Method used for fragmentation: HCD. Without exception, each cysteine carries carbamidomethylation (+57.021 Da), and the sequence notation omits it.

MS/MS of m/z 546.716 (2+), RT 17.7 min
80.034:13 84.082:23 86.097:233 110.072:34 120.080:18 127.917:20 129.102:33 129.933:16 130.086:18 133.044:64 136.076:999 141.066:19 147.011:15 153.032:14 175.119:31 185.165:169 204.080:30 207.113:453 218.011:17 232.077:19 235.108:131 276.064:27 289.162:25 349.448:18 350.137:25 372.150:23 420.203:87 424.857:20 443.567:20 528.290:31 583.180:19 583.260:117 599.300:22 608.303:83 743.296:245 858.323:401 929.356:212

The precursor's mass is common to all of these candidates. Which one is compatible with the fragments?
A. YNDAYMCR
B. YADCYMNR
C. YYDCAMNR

Option B. Count of matched b and y ions: 2 for A, 10 for B and 4 for C.

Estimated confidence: very strong, 99%
Explained peaks: 175.119 [y1]; 289.162 [y2]; 420.203 [y3]; 583.260 [y4]; 743.296 [y5]; 372.150 [y5++]; 858.323 [y6]; 929.356 [y7]; 235.108 [b2]; 350.137 [b3]; 207.113 [a2]; 276.064 [internal-DC]; 133.044 [immonium C(cam)]; 136.076 [immonium Y]